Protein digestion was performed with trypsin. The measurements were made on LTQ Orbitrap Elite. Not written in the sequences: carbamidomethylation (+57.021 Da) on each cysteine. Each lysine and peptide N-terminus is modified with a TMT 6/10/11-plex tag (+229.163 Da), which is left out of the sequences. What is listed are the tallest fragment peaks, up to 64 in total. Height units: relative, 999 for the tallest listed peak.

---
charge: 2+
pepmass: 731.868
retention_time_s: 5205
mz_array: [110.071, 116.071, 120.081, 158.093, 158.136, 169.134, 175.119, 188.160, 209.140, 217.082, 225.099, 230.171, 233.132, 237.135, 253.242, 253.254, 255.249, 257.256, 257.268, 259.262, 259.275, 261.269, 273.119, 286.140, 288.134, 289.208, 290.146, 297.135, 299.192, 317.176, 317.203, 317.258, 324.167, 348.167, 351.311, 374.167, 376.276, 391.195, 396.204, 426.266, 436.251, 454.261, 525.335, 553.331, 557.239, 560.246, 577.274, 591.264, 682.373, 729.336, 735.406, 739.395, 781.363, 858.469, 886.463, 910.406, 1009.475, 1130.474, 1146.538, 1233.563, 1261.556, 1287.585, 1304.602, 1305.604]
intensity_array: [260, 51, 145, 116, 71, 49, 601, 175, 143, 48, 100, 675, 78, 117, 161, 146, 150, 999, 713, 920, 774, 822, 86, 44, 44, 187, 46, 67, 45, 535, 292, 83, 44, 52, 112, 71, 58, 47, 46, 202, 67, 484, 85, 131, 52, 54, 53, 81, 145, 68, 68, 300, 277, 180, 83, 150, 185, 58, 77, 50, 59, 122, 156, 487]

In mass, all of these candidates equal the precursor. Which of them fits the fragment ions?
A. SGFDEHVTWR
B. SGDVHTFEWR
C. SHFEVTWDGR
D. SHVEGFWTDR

SHVEGFWTDR (D).

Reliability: 0.99
What each peak is:
110.071,Imm-H
120.081,Imm-F
158.093,y1-NH3
175.119,y1
230.171,tag ion
273.119,y2-NH3
286.140,internal VEG
289.208,a1
290.146,y2
317.203,b1
374.167,y3-NH3
391.195,y3
426.266,a2
436.251,b2-H2O
454.261,b2
525.335,a3
553.331,b3
560.246,y4-NH3
577.274,y4
682.373,b4
739.395,b5
781.363,y6
858.469,a6
886.463,b6
910.406,y7
1009.475,y8
1146.538,y9